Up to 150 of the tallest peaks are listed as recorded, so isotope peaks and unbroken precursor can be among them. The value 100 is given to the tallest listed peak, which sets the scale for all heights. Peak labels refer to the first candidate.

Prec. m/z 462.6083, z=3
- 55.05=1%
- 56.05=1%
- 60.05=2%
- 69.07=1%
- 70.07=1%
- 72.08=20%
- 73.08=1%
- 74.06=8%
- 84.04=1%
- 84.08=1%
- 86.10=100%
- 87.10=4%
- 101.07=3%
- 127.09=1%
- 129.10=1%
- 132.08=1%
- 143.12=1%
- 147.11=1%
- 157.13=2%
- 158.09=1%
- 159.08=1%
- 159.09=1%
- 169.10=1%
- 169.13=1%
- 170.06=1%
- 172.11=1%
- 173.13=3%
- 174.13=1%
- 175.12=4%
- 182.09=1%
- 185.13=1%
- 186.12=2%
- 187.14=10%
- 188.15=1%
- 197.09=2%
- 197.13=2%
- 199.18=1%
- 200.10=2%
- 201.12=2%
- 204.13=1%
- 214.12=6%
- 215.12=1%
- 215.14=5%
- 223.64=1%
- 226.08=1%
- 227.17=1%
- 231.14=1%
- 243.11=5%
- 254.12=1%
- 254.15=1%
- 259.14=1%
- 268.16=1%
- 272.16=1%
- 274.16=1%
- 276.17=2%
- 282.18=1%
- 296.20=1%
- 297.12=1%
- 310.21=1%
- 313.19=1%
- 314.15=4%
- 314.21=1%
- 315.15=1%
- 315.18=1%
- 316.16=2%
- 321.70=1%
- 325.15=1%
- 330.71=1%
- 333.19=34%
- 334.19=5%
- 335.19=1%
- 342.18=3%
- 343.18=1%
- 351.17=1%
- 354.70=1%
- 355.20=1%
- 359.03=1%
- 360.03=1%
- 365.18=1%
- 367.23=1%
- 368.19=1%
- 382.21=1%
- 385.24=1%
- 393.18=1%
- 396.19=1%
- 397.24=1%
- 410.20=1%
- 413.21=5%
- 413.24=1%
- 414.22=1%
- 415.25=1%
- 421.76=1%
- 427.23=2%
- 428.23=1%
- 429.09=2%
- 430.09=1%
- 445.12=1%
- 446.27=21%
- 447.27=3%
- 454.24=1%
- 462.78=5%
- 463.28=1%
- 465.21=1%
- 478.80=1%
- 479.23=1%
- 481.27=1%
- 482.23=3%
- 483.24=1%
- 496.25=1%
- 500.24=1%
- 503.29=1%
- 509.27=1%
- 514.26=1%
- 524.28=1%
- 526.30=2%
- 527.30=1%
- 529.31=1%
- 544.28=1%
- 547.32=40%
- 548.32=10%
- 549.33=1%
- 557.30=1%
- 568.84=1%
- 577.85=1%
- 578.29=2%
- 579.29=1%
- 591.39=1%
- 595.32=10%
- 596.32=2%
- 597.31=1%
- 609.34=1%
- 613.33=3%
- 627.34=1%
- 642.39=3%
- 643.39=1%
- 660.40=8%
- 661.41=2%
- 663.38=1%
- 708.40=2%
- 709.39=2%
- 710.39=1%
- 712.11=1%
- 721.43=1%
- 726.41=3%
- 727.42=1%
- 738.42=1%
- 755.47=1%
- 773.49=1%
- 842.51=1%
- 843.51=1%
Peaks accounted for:
  175.12 y1 +R
  276.17 y2 +T
  333.19 y3 +G
  446.27 y4 +I
  223.64 y4^2+
  547.32 y5 +T
  274.16 y5^2+
  660.40 y6 +L
  330.71 y6^2+
  773.49 y7 +L
  214.12 b2 +VN
  342.18 b3 +Q
  413.21 b4 +A
  526.30 b5 +I
  613.33 b6 +S
  726.41 b7 +L
  158.09 y1-NH3
  259.14 y2-NH3
  315.18 y3-H2O
  316.16 y3-NH3
  529.31 y5-H2O
  642.39 y6-H2O
  321.70 y6-H2O^2+
  755.47 y7-H2O
  842.51 y8-H2O
  421.76 y8-H2O^2+
  577.85 y11-H2O^2+
  197.09 b2-NH3
  325.15 b3-NH3
  396.19 b4-NH3
  509.27 b5-NH3
  595.32 b6-H2O
  708.40 b7-H2O
  709.39 b7-NH3
  186.12 a2
  157.13 int. AI-CO
  159.08 int. GT
  172.11 int. QA-CO
  173.13 int. IS-CO
  185.13 int. AI
  187.14 int. LT-CO
  197.13 int. LT-H2O
  199.18 int. LL-CO
  200.10 int. QA
  201.12 int. IS
  215.14 int. LT
  227.17 int. LL
  243.11 int. NQ
  254.15 int. AIS-H2O
  272.16 int. AIS
  296.20 int. ISL-H2O
  313.19 int. QAI
  314.15 int. NQA
  314.21 int. ISL
  385.24 int. AISL
  415.25 int. SLLT
  427.23 int. NQAI
  60.05 imm(S)
  72.08 imm(V)
  74.06 imm(T)
  84.04 imm(Q-NH3)
  86.10 imm(L/I)
  101.07 imm(Q)
  73.08 imm(V) 13C
  87.10 imm(L/I) 13C
  174.13 int. IS-CO 13C
  188.15 int. LT-CO 13C
  215.12 b2 13C
  315.15 int. NQA 13C
  334.19 y3 13C
  335.19 y3 13C2
  343.18 b3 13C
  414.22 b4 13C
  428.23 int. NQAI 13C
  447.27 y4 13C
  527.30 b5 13C
  548.32 y5 13C
  549.33 y5 13C2
  596.32 b6-H2O 13C
  643.39 y6-H2O 13C
  661.41 y6 13C
  710.39 b7-NH3 13C
  843.51 y8-H2O 13C
Match: VNQAISLLTIGTR
Confidence in the match: 99%
Alternatives: none close
Modifications: none
Error: -0.5 ppm
Explained intensity: 87%
Cleavages seen: 11 of 12
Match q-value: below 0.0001
Taxon: Cryptococcus neoformans

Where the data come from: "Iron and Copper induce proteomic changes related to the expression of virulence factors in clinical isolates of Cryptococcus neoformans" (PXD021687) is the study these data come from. The sample was obtained from Cryptococcus neoformans VNI. Conditions of this sample: strain: clinical isolate 2807 (VNI); material: cytoplasmic protein extract of yeast cells; medium: minimal medium. For digestion, trypsin was used. Tandem mass spectra were obtained on Q Exactive HF.